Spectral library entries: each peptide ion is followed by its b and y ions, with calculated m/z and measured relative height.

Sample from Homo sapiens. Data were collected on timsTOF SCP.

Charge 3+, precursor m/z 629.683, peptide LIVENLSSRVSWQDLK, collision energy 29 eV
781.4021, 999 "y(13)²⁺"; 506.7929, 879 "b(9)²⁺"; 830.9363, 879 "y(14)²⁺"; 659.8593, 579 "y(11)²⁺"; 887.4783, 485 "y(15)²⁺";
716.8808, 480 "y(12)²⁺"; 814.4255, 460 "b(14)²⁺"; 227.1754, 425 "b(2)"; 326.2438, 420 "b(3)"; 455.2864, 385 "b(4)";
503.2824, 365 "y(4)"; 569.3293, 320 "b(5)"; 689.3617, 215 "y(5)"; 603.3173, 200 "y(10)²⁺"

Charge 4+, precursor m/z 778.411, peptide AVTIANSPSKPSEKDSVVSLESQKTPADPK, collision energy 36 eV
272.1605, 999 "b(3)"; 856.4467, 884 "b(17)²⁺"; 570.3246, 742 "b(6)"; 244.1656, 722 "y(2)"; 378.7162, 702 "y(7)²⁺";
756.4250, 668 "y(7)"; 527.2824, 554 "y(5)"; 456.2816, 338 "b(5)"; 577.3142, 162 "b(12)²⁺"; 1070.5602, 61 "b(21)²⁺"

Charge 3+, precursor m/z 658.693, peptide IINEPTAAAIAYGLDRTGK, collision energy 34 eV
752.9095, 999 "y(15)²⁺"; 341.2183, 695 "b(3)"; 980.5160, 462 "y(9)"; 930.9943, 440 "y(18)²⁺"; 373.7114, 434 "y(7)²⁺";
582.8222, 418 "y(11)²⁺"; 455.2431, 382 "y(8)²⁺"; 817.4308, 343 "y(16)²⁺"; 461.2831, 307 "y(4)"; 470.2609, 307 "b(4)";
227.1754, 274 "b(2)"; 1093.6000, 269 "y(10)"; 576.3100, 238 "y(5)"; 746.4155, 235 "y(7)"; 739.3985, 232 "b(7)";
618.3408, 224 "y(12)²⁺"; 874.4523, 216 "y(17)²⁺"; 689.3940, 210 "y(6)"; 1065.5939, 202 "b(11)"; 704.3832, 196 "y(14)²⁺";
810.4356, 196 "b(8)"; 881.4727, 194 "b(9)"; 909.4789, 169 "y(8)"; 1235.6743, 160 "y(12)"; 547.3036, 66 "y(10)²⁺";
567.3137, 66 "b(5)"; 1164.6372, 28 "y(11)"

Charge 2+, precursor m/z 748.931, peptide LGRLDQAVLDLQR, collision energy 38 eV
416.2616, 999 "y(3)"; 327.2139, 945 "b(3)"; 555.3250, 807 "b(5)"; 303.1775, 792 "y(2)"; 440.2980, 776 "b(4)";
644.3726, 584 "y(5)"; 1081.6000, 584 "b(10)"; 1057.5636, 577 "y(9)"; 743.4410, 469 "y(6)"; 814.4781, 446 "y(7)";
531.2885, 284 "y(4)"; 754.4206, 146 "b(7)"

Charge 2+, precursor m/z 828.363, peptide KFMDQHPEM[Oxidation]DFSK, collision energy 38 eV
381.2133, 999 "y(3)"; 643.2756, 999 "y(5)"; 496.2402, 866 "y(4)"; 522.2381, 866 "b(4)"; 787.3556, 628 "b(6)";
1249.5154, 495 "y(10)"; 869.3710, 416 "y(7)"; 1013.4509, 212 "b(8)"

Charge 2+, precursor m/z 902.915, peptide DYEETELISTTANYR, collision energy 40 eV
812.3897, 999 "y(7)"; 452.2252, 579 "y(3)"; 993.4412, 571 "b(8)"; 767.2730, 545 "b(6)"; 624.3100, 465 "y(5)";
880.3571, 447 "b(7)"; 725.3577, 435 "y(6)"; 1080.4731, 412 "b(9)"; 408.1401, 386 "b(3)"; 279.0975, 379 "b(2)";
338.1823, 367 "y(2)"; 925.4738, 333 "y(8)"; 638.2304, 318 "b(5)"; 1038.5579, 307 "y(9)"; 537.1827, 272 "b(4)";
523.2623, 261 "y(4)"; 1268.6481, 159 "y(11)"; 1167.6005, 42 "y(10)"

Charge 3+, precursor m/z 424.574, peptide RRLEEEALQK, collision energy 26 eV
442.7329, 999 "b(7)²⁺"; 407.2143, 766 "b(6)²⁺"; 342.6930, 669 "b(5)²⁺"; 499.2749, 645 "b(8)²⁺"; 563.3042, 579 "b(9)²⁺";
480.2558, 490 "y(8)²⁺"; 684.3787, 478 "b(5)"; 997.5425, 389 "b(8)"; 388.2554, 381 "y(3)"; 423.7138, 381 "y(7)²⁺";
558.3064, 354 "y(9)²⁺"; 588.3351, 319 "y(5)"; 813.4213, 303 "b(6)"; 717.3777, 272 "y(6)"; 555.3362, 253 "b(4)";
459.2926, 245 "y(4)"; 884.4584, 233 "b(7)"; 313.2095, 202 "b(2)"; 426.2935, 187 "b(3)"

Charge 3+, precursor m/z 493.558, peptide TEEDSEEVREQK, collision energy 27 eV
624.7888, 999 "y(10)²⁺"; 502.7540, 929 "y(8)²⁺"; 689.3101, 868 "y(11)²⁺"; 231.0975, 833 "b(2)"; 560.2675, 815 "y(9)²⁺";
404.2140, 596 "y(3)"; 360.1401, 368 "b(3)"

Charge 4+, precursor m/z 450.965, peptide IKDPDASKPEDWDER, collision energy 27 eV
419.1885, 999 "y(3)"; 605.2678, 978 "y(4)"; 304.1616, 736 "y(2)"; 720.2947, 645 "y(5)"; 357.2133, 602 "b(3)";
616.7808, 508 "y(10)²⁺"; 537.7462, 429 "y(8)²⁺"; 640.3301, 426 "b(6)"; 303.1375, 418 "y(4)²⁺"; 855.4570, 386 "b(8)";
473.6987, 375 "y(7)²⁺"; 581.2622, 353 "y(9)²⁺"; 674.2942, 353 "y(11)²⁺"; 722.8206, 317 "y(12)²⁺"; 849.3373, 252 "y(6)";
1074.4851, 249 "y(8)"; 1161.5171, 220 "y(9)"; 749.3464, 159 "b(13)²⁺"; 946.3901, 159 "y(7)"; 454.2660, 151 "b(4)";
569.2930, 119 "b(5)"; 727.3621, 40 "b(7)"

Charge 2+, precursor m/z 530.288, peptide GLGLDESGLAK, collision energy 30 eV
889.4625, 999 "y(9)"; 719.3570, 739 "y(7)"; 388.2554, 246 "y(4)"; 604.3301, 231 "y(6)"; 475.2875, 197 "y(5)";
832.4411, 97 "y(8)"; 585.2878, 83 "b(6)"; 331.2340, 73 "y(3)"; 228.1343, 65 "b(3)"; 341.2183, 59 "b(4)";
672.3199, 51 "b(7)"; 218.1499, 44 "y(2)"; 456.2453, 44 "b(5)"; 913.4625, 31 "b(10)"; 842.4254, 27 "b(9)";
729.3414, 10 "b(8)"

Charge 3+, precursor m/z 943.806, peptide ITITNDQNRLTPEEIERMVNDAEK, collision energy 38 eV
347.1925, 999 "y(3)"; 481.7398, 805 "y(8)²⁺"; 780.3721, 601 "y(13)²⁺"; 576.2624, 555 "y(5)"; 1242.1134, 527 "b(21)²⁺";
658.3406, 231 "b(6)"

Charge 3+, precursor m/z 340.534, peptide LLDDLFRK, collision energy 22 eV
678.3933, 999 "y(5)"; 397.2138, 769 "y(6)²⁺"; 437.2451, 572 "b(7)²⁺"; 793.4203, 544 "y(6)"; 282.1868, 469 "y(4)²⁺";
563.3664, 380 "y(4)"; 457.2293, 333 "b(4)"; 450.2823, 310 "y(3)"; 453.7558, 295 "y(7)²⁺"; 303.2139, 188 "y(2)"

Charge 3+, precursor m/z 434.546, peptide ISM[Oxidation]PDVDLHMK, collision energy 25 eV
742.3916, 999 "y(6)"; 774.3339, 891 "b(7)"; 643.3232, 873 "y(5)"; 659.3069, 855 "b(6)"; 415.2122, 765 "y(3)";
560.2385, 747 "b(5)"; 528.2963, 738 "y(4)"; 477.7393, 603 "y(8)²⁺"; 551.2570, 585 "y(9)²⁺"; 857.4186, 459 "y(7)";
954.4713, 297 "y(8)"; 594.7730, 261 "y(10)²⁺"